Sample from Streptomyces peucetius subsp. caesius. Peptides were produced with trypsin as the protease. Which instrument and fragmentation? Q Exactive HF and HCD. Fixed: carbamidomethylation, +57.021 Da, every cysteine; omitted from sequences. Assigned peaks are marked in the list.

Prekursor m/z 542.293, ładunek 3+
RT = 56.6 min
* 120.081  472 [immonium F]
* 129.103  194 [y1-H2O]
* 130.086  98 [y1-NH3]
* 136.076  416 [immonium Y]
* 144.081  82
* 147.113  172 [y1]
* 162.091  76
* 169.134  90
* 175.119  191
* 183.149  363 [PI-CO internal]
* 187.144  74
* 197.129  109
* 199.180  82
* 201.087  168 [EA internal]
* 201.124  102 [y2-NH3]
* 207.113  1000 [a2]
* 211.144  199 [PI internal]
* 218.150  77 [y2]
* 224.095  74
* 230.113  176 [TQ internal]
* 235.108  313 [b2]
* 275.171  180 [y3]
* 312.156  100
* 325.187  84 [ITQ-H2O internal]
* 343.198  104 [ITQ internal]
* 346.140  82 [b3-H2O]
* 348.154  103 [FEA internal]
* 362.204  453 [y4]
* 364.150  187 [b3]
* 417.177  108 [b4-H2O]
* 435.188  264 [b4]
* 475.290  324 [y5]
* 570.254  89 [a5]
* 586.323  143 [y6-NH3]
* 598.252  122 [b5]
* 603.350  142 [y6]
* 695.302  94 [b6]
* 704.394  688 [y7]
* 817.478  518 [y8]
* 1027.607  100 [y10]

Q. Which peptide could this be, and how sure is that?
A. SFEAYPIITQISGAK
Estimated probability: 99%
Close rivals: none in contention